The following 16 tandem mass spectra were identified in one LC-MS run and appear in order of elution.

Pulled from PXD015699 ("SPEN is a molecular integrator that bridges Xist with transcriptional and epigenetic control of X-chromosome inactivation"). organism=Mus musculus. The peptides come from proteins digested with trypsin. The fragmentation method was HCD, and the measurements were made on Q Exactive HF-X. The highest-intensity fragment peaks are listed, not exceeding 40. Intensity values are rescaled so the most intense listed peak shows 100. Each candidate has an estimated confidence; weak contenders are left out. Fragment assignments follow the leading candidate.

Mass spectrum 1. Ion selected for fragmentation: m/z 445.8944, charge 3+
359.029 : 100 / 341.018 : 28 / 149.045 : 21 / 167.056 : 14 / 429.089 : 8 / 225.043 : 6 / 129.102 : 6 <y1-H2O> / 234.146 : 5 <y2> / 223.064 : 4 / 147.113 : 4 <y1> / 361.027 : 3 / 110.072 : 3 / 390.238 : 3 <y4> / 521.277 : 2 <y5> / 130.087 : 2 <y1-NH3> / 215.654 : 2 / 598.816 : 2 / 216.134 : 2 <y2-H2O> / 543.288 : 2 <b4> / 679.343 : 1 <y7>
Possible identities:
- RKEENGTMGVSK (0.90)
Elemental formula: C53H94N18O20S
Explained intensity: 12%
Organism: Mus musculus
Neutral mass: 1334.661 Da

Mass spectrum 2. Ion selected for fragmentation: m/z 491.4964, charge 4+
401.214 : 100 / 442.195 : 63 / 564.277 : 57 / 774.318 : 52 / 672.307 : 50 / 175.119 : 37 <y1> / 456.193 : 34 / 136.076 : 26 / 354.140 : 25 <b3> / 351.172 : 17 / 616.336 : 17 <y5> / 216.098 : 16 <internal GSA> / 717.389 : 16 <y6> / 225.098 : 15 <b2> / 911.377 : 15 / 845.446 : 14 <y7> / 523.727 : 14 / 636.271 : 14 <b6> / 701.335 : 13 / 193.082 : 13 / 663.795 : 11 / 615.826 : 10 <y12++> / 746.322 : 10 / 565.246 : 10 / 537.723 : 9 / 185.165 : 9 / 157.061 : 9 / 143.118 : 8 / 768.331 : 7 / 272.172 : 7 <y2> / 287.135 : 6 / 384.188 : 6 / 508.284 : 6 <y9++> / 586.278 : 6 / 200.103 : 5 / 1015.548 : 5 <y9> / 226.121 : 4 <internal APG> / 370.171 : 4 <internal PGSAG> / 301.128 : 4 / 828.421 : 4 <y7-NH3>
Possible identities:
- SHEPNAPGSAGIQTSEKPR (0.98)
Elemental formula: C81H131N27O30
Explained intensity: 26%
Organism: Mus musculus
Neutral mass: 1961.956 Da

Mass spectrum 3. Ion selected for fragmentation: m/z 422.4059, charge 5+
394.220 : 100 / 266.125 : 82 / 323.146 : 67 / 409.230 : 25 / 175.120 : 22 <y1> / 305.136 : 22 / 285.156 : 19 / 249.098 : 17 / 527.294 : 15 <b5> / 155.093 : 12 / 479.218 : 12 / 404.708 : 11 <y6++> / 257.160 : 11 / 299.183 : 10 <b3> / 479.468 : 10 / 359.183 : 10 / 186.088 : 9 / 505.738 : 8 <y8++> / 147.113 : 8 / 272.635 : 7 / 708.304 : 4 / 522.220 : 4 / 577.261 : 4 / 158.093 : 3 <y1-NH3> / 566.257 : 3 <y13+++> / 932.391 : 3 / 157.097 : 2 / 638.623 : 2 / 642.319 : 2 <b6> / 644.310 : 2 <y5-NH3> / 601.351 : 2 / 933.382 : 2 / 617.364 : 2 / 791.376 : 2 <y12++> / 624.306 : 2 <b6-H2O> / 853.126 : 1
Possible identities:
- RAALDDRYHSDFSRQDR (0.90)
Elemental formula: C87H134N32O30
Explained intensity: 16%
Organism: Mus musculus
Neutral mass: 2106.993 Da

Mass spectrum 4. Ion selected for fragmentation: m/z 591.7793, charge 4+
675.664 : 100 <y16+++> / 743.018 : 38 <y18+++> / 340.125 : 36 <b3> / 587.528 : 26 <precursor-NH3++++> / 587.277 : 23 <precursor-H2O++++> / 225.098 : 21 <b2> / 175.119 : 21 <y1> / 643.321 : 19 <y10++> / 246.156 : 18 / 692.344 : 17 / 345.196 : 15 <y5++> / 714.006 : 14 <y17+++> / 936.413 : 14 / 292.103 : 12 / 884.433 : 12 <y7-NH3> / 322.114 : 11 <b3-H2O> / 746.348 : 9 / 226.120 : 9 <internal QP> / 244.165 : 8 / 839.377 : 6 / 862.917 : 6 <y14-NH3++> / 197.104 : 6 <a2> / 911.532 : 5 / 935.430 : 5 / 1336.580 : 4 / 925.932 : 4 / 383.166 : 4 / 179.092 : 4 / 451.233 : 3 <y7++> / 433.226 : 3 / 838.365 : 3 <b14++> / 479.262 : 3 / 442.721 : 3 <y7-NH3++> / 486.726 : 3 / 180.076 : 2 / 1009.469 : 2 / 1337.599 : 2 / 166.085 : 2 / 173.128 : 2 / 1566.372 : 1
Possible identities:
- HSDPWGRQDQQQPDRPFNR (0.90)
Elemental formula: C100H146N36O32
Explained intensity: 73%
Organism: Mus musculus
Neutral mass: 2363.088 Da

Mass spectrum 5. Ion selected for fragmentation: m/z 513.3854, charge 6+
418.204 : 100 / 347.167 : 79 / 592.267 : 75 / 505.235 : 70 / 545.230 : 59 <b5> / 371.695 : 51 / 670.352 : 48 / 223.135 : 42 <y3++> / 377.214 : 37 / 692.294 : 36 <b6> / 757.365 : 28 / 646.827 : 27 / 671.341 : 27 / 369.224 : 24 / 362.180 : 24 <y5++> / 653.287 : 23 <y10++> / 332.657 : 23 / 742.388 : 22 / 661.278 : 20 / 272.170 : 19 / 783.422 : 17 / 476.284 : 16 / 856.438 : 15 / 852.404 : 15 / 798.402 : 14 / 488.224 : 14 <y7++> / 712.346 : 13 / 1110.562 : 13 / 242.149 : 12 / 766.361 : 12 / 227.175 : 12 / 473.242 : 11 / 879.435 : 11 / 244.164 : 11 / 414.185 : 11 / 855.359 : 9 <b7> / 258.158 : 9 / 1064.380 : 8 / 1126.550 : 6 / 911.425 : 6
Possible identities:
- GSREDFYYDDRNHDGWSHDYDNRR (0.90)
Elemental formula: C130H175N43O46
Explained intensity: 19%
Organism: Mus musculus
Neutral mass: 3074.269 Da

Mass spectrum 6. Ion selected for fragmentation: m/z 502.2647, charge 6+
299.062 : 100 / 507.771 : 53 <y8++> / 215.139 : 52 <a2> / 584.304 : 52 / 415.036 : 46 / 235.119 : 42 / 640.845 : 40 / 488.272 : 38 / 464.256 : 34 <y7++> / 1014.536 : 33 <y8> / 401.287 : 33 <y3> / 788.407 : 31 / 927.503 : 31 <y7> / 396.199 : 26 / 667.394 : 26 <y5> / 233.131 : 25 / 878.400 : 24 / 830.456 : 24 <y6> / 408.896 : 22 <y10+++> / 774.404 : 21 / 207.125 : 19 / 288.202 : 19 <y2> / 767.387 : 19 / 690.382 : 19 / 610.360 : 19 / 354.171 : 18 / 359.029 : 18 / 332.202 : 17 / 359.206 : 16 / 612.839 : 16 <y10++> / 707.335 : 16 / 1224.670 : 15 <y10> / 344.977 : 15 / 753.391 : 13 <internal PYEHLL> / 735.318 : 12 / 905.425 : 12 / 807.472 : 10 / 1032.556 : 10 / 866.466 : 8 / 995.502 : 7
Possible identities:
- EIAKSPHSTVPEHHPHPISPYEHLLR (0.90)
Elemental formula: C136H206N40O38
Explained intensity: 35%
Organism: Mus musculus
Neutral mass: 3007.545 Da

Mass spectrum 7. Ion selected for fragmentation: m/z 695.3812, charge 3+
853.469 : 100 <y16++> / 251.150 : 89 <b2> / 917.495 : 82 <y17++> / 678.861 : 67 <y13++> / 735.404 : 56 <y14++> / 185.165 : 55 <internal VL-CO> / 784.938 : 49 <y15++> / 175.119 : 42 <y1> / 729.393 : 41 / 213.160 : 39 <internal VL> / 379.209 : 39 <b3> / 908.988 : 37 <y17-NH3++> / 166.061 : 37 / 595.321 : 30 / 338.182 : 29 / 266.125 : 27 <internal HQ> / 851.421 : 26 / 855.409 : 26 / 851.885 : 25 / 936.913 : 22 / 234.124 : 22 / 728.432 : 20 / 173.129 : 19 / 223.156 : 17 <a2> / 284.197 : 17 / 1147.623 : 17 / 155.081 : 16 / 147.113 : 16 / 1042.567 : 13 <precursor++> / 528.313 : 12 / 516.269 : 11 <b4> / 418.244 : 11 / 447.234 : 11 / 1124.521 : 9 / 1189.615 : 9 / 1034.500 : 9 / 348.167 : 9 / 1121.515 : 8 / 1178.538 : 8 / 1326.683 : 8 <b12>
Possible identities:
- IHQHVLPQGQGMLSGIGRR (0.90)
Elemental formula: C89H150N32O24S
Explained intensity: 62%
Organism: Mus musculus
Neutral mass: 2083.122 Da

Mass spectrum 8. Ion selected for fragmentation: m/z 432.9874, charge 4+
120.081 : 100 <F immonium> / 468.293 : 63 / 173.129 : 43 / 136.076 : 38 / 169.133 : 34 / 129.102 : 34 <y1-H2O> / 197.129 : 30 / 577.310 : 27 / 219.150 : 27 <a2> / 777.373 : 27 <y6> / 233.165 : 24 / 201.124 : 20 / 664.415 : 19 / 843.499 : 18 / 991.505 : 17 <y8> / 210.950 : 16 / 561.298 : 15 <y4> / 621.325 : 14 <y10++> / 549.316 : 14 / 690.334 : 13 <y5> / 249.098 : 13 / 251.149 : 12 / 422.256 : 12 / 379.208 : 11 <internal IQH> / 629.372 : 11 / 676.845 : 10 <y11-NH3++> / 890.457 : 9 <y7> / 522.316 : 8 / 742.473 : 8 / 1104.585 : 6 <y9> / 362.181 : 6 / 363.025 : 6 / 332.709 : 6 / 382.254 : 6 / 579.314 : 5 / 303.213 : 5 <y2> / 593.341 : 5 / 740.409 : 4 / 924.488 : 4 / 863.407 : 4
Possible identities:
- VFIQHITLSEEERK (0.99)
Elemental formula: C77H125N21O24
Explained intensity: 39%
Organism: Mus musculus
Neutral mass: 1727.920 Da

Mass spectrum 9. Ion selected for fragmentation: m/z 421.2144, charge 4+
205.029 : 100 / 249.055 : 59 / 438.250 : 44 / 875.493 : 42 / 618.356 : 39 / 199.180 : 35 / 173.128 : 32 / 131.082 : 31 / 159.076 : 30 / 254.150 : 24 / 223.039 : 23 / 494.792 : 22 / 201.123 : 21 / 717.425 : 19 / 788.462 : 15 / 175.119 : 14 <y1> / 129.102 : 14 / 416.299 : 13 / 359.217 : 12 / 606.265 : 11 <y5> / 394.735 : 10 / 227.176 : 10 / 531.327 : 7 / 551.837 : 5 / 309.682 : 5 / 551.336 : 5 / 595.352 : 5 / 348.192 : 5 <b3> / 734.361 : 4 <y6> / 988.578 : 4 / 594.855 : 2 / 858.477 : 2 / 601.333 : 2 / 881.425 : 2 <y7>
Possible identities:
- YAILNEPFKGEMNR (0.90)
Elemental formula: C75H116N20O22S
Explained intensity: 5%
Organism: Mus musculus
Neutral mass: 1680.828 Da
Likely interfering peptide: ASLISAVSDKLR, charge 3, m/z 420.58; its peaks: b2 159.076, y3 416.299, y4 531.327, y5 618.356, y6 717.425, y7 788.462, y8 875.493, y9 988.578

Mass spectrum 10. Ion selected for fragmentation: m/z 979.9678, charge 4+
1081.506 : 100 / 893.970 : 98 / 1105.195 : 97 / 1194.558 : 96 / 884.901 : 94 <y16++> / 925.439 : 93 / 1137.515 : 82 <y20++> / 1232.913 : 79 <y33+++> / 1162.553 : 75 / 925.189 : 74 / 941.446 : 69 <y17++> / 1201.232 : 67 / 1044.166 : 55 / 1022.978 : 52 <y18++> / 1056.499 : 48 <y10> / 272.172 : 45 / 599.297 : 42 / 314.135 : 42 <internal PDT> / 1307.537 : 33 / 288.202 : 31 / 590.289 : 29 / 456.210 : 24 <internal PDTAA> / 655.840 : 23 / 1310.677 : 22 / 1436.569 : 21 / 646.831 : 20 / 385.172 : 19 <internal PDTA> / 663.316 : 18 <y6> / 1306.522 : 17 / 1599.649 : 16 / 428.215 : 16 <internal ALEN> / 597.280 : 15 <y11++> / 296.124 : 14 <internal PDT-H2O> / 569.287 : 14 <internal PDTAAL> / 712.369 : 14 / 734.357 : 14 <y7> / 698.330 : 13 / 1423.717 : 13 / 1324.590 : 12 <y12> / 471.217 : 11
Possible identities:
- GYPDTAALENRQTIINDYITSQQMHHNAASAMAQR (0.90)
Elemental formula: C164H258N52O56S2
Explained intensity: 36%
Organism: Mus musculus
Neutral mass: 3915.842 Da

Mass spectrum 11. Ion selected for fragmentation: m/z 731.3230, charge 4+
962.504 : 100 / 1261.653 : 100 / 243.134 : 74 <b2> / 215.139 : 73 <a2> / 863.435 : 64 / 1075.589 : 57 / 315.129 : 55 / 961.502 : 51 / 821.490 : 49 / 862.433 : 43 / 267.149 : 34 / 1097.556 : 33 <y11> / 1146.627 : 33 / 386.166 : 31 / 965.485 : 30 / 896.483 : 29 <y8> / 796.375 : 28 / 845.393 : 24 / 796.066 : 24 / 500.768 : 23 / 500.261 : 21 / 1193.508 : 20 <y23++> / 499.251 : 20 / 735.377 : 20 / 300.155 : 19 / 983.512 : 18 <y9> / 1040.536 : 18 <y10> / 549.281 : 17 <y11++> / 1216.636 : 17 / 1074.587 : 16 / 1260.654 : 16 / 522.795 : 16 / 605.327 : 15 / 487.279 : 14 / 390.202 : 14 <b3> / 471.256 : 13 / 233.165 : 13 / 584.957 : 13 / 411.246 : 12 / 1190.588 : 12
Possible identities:
- LEFFGFEDHDETGGDEGGSGSSNYKIK (0.90)
Elemental formula: C127H180N32O48
Explained intensity: 23%
Organism: Mus musculus
Neutral mass: 2921.263 Da

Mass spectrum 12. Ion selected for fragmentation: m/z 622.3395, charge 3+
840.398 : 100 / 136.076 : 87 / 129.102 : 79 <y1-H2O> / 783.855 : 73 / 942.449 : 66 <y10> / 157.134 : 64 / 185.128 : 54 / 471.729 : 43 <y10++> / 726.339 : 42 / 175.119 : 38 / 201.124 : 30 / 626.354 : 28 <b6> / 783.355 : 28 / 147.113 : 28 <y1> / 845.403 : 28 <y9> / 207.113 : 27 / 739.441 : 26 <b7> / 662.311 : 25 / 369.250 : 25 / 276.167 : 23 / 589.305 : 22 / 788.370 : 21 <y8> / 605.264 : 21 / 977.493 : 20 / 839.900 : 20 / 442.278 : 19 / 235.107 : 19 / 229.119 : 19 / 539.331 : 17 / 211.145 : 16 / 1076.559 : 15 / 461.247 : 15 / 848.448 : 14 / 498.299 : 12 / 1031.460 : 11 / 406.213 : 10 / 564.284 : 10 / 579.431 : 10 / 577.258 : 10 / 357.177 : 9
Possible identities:
- LQAEALLLAPGSGPPSSEK (0.90)
Elemental formula: C82H137N21O28
Explained intensity: 26%
Organism: Mus musculus
Neutral mass: 1863.997 Da

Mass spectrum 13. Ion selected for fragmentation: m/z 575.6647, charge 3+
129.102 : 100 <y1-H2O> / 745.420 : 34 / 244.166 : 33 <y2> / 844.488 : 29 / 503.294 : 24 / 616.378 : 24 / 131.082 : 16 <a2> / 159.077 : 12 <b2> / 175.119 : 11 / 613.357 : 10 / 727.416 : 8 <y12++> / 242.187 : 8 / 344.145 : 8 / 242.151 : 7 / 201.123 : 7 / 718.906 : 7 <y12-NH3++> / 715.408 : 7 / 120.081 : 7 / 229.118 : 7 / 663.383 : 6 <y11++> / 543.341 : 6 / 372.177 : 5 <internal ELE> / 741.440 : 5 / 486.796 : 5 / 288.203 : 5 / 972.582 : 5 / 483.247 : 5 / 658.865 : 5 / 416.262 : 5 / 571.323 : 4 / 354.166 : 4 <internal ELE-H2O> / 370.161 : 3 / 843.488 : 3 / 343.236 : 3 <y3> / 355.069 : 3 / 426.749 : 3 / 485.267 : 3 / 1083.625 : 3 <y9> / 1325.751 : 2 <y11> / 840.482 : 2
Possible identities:
- SALQELEELKQIVPK (0.90)
Elemental formula: C77H133N19O25
Explained intensity: 45%
Organism: Mus musculus
Neutral mass: 1723.972 Da

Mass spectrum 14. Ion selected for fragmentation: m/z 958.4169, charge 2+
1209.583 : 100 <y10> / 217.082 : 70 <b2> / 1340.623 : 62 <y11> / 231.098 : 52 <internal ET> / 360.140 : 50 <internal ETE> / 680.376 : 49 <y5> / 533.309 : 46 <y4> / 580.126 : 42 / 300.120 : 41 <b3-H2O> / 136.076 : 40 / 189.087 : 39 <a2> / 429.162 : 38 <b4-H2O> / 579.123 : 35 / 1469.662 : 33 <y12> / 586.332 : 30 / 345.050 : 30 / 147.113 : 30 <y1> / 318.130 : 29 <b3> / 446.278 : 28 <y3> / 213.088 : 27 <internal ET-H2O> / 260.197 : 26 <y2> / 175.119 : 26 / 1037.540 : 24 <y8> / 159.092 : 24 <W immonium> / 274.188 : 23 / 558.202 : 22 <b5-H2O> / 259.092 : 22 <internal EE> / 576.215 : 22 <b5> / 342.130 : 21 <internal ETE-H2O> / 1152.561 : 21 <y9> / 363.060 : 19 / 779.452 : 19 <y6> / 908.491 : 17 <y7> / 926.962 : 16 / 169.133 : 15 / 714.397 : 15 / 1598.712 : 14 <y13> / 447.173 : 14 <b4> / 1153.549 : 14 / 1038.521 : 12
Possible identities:
- SETEEMGDEEVFSWLK (0.99)
Elemental formula: C83H122N18O32S
Explained intensity: 75%
Organism: Mus musculus
Neutral mass: 1914.819 Da

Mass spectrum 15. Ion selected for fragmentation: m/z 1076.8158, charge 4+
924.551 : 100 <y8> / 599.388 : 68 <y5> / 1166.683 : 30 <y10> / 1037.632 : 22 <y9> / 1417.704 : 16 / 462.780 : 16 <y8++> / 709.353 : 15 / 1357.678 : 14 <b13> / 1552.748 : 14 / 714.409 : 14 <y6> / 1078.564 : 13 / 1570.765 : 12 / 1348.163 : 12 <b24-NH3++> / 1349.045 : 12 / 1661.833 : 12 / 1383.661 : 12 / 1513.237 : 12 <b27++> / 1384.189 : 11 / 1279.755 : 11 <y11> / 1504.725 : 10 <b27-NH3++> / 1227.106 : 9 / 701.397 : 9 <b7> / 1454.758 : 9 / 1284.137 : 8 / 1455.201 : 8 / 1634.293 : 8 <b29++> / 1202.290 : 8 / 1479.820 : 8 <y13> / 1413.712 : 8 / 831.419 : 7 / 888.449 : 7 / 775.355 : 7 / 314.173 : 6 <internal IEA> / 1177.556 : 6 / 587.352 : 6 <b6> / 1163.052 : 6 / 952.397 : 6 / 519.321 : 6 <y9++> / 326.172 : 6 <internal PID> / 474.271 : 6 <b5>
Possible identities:
- IFVGGLNPEATEEKIREYFGQFGEIEAIELPIDPKLNK (0.90)
Elemental formula: C198H307N47O60
Explained intensity: 64%
Organism: Mus musculus
Neutral mass: 4303.234 Da

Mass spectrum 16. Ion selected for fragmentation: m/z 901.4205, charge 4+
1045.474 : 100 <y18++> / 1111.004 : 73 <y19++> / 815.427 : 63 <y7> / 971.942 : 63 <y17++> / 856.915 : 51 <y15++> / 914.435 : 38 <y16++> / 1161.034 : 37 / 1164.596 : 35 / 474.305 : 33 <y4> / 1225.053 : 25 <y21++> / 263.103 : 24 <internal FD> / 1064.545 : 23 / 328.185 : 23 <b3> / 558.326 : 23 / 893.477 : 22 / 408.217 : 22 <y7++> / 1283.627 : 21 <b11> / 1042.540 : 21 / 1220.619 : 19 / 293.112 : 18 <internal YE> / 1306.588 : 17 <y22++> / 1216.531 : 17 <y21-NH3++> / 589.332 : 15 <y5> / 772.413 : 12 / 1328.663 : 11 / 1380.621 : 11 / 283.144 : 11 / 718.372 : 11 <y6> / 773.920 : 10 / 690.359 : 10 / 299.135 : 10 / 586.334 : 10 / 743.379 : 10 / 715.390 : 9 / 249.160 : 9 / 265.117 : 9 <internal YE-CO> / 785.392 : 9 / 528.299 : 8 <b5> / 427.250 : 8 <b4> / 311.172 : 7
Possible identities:
- VIDVTSQTFYEVMFDDGSFSRDTFPEDIVSR (0.99)
Elemental formula: C160H236N38O55S
Explained intensity: 68%
Organism: Mus musculus
Neutral mass: 3601.653 Da